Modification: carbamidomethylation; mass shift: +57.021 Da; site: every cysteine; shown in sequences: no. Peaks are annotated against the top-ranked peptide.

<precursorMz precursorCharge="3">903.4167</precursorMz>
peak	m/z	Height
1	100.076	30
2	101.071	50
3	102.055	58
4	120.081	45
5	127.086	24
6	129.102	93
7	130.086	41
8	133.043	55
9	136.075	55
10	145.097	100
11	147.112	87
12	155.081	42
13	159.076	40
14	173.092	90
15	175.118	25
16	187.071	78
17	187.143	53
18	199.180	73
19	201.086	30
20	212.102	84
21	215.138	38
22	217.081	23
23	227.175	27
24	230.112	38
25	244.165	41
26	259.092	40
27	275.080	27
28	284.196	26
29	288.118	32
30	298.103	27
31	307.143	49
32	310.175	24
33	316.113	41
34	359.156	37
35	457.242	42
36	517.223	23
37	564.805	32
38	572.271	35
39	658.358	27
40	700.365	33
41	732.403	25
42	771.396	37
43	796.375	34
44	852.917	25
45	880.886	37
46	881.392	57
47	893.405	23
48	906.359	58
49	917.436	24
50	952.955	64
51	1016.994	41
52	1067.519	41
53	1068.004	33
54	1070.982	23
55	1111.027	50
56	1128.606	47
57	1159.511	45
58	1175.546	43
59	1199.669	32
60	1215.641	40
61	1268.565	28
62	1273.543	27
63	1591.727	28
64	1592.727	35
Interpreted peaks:
147.112  y_1
310.175  y_2
457.242  y_3
572.271  y_4
700.365  y_5
771.396  y_6
1128.606  y_9
564.805  y_9++
1215.641  y_10
1591.727  y_13
796.375  y_13++
852.917  y_14++
917.436  y_15++
952.955  y_16++
1016.994  y_17++
1067.519  y_18++
1111.027  y_19++
1175.546  y_20++
1268.565  y_22++
173.092  b_2
230.112  b_3
359.156  b_4
129.102  y_1-H2O
130.086  y_1-NH3
155.081  b_2-H2O
212.102  b_3-H2O
145.097  a_2
159.076  internal TG
187.071  internal GE
201.086  internal AE
217.081  internal ES
259.092  internal EE
288.118  internal TGE
298.103  internal GEE-H2O
316.113  internal GEE
101.071  imm. Q
102.055  imm. E
120.081  imm. F
133.043  imm. C(cam)
136.075  imm. Y
1592.727  y_13 isotope
Match: ATGEESTQAEISCESPFLAKDFYK
Reliability: 99%
Modifications: only the fixed ones
Molecular formula: C118H178N28O43S
Explained intensity: 70%
Cleavages seen: 18 of 23
Protein match: Microtubule-associated protein 2 (MAP2, P11137)
Residues: 774-797
Measured neutral mass: 2707.228 Da
Residues the ladder does not order: A1-T2, S12-E14, P16-L18

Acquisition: The sample derives from Homo sapiens. The proteins underwent trypsin digestion. Method used for fragmentation: HCD.